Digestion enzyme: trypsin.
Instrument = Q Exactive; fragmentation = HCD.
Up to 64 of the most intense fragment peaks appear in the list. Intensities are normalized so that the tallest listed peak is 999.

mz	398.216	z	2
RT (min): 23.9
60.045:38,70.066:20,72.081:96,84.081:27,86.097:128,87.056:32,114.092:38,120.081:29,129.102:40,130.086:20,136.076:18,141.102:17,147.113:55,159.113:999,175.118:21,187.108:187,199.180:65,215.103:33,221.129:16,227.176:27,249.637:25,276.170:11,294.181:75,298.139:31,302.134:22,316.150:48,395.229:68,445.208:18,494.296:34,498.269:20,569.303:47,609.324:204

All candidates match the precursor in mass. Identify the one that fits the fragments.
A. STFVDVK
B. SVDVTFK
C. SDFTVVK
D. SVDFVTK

B, namely SVDVTFK. Matches (b and y ions) = 1 for A, 7 for B, 1 for C and 5 for D.

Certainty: 99%
Peak assignments: [(60.05, "a1"), (72.08, "immonium V"), (84.08, "immonium K-NH3"), (120.08, "immonium F"), (129.10, "y1-H2O"), (130.09, "y1-NH3"), (147.11, "y1"), (159.11, "a2"), (187.11, "b2"), (215.10, "int. VD"), (276.17, "y2-H2O"), (294.18, "y2"), (298.14, "int. DVT-H2O"), (302.13, "b3"), (316.15, "int. DVT"), (395.23, "y3"), (494.30, "y4"), (609.32, "y5")]